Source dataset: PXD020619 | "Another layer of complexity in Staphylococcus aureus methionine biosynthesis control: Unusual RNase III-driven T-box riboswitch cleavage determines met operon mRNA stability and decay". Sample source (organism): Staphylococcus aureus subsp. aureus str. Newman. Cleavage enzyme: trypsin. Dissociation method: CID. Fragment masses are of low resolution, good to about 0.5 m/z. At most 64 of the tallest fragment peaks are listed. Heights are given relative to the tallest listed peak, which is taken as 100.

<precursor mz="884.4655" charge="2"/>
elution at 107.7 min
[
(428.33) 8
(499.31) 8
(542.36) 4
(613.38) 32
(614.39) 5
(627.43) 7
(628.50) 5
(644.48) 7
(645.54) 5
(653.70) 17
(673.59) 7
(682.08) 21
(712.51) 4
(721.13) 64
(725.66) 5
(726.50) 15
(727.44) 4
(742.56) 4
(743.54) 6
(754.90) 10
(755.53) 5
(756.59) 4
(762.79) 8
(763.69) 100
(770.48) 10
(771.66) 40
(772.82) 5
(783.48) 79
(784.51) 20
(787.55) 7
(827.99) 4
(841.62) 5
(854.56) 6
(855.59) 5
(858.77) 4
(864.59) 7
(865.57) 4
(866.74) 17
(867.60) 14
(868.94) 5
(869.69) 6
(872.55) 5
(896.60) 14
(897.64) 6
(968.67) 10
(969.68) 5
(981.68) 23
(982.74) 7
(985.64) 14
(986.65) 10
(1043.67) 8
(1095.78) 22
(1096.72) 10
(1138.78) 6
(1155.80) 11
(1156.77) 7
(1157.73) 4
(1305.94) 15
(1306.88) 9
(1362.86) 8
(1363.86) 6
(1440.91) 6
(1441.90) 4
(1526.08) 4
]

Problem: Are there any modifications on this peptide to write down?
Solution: Yes, it is modified: a heavy SILAC label on R17.

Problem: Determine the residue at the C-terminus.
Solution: Arginine [R].

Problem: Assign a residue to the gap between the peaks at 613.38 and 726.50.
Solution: Difference 113.12, in line with leucine or isoleucine (L/I) (residue mass 113.08).

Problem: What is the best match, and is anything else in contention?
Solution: IEYGPLNVVGLNAGEGR[Label:13C(6)15N(4)] (99%)

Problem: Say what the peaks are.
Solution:
428.33	y4
499.31	y5
613.38	y6
726.50	y7
783.48	y8
981.68	y10
1095.78	y11
1305.94	y13
653.70	y13^2
1362.86	y14
682.08	y14^2
763.69	y15^2
827.99	y16^2
787.55	b7
985.64	b9
1155.80	b11
864.59	y9-H2O
542.36	b5-H2O
770.48	b7-NH3
869.69	b8-NH3
968.67	b9-NH3
1138.78	b11-NH3
614.39	y6 M+1
727.44	y7 M+1
784.51	y8 M+1
969.68	b9-NH3 M+1
982.74	y10 M+1
986.65	b9 M+1
1096.72	y11 M+1
1156.77	b11 M+1
1306.88	y13 M+1
1363.86	y14 M+1

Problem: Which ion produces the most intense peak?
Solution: m/z 763.69 is due to y15^2, that is, the last 15 residues (YGPLNVVGLNAGEGR), charge 2+.

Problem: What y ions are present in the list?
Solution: y4, y5, y6, y7, y8, y10, y11, y13, y14, y15 and y16.

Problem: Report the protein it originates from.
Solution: Pseudouridine synthase (rluB, A0A0H3K887), residues 211 to 227.